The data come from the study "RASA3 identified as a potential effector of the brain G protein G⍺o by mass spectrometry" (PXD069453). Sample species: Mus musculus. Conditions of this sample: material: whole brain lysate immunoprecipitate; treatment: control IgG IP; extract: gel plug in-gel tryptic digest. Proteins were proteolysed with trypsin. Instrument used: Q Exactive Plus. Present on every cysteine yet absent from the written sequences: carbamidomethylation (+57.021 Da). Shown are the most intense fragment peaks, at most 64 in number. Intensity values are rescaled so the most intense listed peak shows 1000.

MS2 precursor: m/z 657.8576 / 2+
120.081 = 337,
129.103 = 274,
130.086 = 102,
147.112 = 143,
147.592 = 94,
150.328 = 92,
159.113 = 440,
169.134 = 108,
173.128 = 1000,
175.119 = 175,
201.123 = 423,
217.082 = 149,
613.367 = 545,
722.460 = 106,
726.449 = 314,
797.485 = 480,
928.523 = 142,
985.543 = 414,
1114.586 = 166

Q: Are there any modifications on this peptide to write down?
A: No reportable modification.

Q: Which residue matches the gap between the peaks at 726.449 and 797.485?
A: The difference is 71.036, which corresponds to alanine (A), residue mass 71.037.

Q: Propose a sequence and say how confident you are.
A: SLEGMALPLEVR [99%]

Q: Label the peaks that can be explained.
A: y1 (175.119) | y5 (613.367) | y6 (726.449) | y7 (797.485) | y8 (928.523) | y9 (985.543) | y10 (1114.586) | b2 (201.123) | a2 (173.128)

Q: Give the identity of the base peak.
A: The ion at m/z 173.128 is a2, corresponding to the first 2 residues (SL), charge 1+, minus CO.

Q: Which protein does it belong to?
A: Disco interacting protein 2 homolog C (Dip2c, E9PWR4), residues 5 to 16.